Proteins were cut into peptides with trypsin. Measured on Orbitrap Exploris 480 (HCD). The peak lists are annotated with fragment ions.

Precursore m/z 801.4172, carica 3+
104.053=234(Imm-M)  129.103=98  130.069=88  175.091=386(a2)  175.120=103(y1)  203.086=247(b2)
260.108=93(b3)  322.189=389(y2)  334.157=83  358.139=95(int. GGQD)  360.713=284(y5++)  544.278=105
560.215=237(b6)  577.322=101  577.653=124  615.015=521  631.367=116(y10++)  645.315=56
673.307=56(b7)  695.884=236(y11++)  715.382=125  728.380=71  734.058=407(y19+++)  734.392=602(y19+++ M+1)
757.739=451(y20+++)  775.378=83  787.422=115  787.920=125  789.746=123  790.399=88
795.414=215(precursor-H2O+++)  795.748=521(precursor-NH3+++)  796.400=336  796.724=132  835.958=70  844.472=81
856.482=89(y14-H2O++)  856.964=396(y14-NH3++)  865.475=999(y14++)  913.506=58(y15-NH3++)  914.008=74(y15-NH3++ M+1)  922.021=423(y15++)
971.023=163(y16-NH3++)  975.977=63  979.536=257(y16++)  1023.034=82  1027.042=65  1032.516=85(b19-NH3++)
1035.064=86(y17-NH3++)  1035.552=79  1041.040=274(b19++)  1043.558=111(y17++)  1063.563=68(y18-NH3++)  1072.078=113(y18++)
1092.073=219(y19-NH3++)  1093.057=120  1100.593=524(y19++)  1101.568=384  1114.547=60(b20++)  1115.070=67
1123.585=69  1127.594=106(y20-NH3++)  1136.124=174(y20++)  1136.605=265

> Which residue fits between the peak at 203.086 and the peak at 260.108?
Measured gap 57.022 versus residue mass 57.021: a match to glycine (G).

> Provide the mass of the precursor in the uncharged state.
A neutral mass of 2401.230 Da follows from (m/z − 1.00728) × 3.

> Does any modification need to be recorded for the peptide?
No, none.

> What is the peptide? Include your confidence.
MAGGQDIPIEERAGKEIREFR (prob. 0.99)